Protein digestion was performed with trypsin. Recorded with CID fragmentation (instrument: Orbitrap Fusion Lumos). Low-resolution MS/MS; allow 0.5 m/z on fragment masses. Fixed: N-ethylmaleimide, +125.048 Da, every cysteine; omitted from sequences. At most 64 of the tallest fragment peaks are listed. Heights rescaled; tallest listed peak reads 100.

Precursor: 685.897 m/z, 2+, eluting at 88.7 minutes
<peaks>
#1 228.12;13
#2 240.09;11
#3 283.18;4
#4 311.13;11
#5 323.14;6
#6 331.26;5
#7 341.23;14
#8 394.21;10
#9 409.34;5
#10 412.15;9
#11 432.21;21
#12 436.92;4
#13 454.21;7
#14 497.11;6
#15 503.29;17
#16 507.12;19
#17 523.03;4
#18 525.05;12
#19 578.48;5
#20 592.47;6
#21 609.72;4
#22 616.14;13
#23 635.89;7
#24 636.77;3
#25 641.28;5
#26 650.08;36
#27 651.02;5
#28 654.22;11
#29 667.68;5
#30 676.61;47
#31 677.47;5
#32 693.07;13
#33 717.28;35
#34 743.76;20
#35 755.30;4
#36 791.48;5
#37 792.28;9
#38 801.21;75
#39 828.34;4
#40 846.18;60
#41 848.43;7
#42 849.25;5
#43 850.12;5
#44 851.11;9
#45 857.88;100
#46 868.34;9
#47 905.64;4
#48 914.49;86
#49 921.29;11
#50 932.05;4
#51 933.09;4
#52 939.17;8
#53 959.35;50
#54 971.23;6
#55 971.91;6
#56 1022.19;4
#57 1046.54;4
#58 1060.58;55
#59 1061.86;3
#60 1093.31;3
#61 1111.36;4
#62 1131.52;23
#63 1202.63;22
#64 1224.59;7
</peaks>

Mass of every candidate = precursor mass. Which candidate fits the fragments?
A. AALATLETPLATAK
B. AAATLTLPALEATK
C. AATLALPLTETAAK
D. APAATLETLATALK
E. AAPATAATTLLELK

(D)
b and y ions matched: 5 for A, 2 for B, 2 for C, 21 for D and 10 for E.

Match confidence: very strong, 99%
Fragment matches: b_3+ = 240.09, a_4+ = 283.18, b_4+ = 311.13, y_3+ = 331.26, b_5-H2O+ = 394.21, b_5+ = 412.15, y_4+ = 432.21, a_6+ = 497.11, y_5+ = 503.29, b_6-H2O+ = 507.12, b_6+ = 525.05, y_6+ = 616.14, y_13++ = 650.08, b_7+ = 654.22, prec-H2O++ = 676.61, y_7+ = 717.28, b_8+ = 755.30, y_8-H2O+ = 828.34, y_8+ = 846.18, b_9+ = 868.34, b_10-H2O+ = 921.29, b_10+ = 939.17, y_9+ = 959.35, y_10+ = 1060.58, b_12+ = 1111.36, y_11+ = 1131.52, y_12+ = 1202.63, b_13+ = 1224.59